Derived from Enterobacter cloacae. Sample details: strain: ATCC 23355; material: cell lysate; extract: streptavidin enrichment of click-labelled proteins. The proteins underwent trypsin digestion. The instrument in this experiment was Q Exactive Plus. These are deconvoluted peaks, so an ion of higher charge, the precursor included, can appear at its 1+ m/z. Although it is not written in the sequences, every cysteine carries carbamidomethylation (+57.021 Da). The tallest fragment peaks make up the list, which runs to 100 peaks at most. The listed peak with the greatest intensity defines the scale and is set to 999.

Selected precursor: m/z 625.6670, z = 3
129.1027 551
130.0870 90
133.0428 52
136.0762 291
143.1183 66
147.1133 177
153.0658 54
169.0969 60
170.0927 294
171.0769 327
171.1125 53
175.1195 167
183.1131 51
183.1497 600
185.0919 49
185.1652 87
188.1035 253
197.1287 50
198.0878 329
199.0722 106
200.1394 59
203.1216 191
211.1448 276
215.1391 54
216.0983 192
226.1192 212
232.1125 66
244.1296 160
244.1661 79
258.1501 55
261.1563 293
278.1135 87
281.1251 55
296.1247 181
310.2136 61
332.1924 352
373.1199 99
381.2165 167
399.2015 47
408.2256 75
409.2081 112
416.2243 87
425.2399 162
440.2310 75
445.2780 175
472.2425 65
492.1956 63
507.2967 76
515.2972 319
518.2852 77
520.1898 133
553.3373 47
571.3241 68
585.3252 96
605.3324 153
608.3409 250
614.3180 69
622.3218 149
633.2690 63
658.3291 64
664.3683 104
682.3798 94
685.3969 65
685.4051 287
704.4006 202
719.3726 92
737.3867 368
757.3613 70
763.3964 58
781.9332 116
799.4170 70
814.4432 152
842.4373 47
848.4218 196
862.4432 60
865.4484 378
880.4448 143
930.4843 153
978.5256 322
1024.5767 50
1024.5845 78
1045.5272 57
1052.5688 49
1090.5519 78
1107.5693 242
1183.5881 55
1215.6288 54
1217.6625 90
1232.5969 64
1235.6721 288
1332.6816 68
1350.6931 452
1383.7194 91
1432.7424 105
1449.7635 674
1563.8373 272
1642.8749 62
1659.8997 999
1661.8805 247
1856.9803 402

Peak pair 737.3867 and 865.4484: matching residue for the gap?
The difference is 128.0617, which corresponds to glutamine (Q), residue mass 128.0586.

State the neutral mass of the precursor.
Taking the proton mass 1.00728 off the m/z and then multiplying by 3 gives 1873.979 Da.

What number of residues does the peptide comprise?
Length: 16 residues.

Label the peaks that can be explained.
y1 +K	147.1133
y2 +N	261.1563
y3 +A	332.1924
y4 +L	445.2780
y5 +Y	608.3409
y6 +E	737.3867
y7 +Q	865.4484
y8 +I	978.5256
y9 +E	1107.5693
y10 +K	1235.6721
y11 +D	1350.6931
y12 +V	1449.7635
y13^2 +I	781.9332
y14 +P	1659.8997
b2 +QS	216.0983
y1-H2O	129.1027
y1-NH3	130.0870
y2-NH3	244.1296
y6-H2O	719.3726
y7-NH3	848.4218
y9-NH3	1090.5519
y10-H2O	1217.6625
y11-H2O	1332.6816
y12-NH3	1432.7424
y14-NH3	1642.8749
b2-H2O	198.0878
b2-NH3	199.0722
b3-NH3	296.1247
b4-H2O	408.2256
b4-NH3	409.2081
b5-H2O	507.2967
b6-H2O	622.3218
b8-NH3	880.4448
b8-H2O^2	440.2310
b13-H2O^2	763.3964
b14-NH3^2	799.4170
a2	188.1035
internal-PI-CO	183.1497
internal-SP	185.0919
internal-PI	211.1448
internal-KE	258.1501
internal-PIV	310.2136
internal-PIVD	425.2399
internal-VDKE	472.2425
internal-PIVDK	553.3373
internal-PIVDKE	682.3798
imm. Y	136.0762

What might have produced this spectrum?
QSPIVDKEIQEYLANK 0.99

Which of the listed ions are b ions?
b2.

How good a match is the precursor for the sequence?
m/z calculated: 625.6668. Resulting error: +0.3 ppm.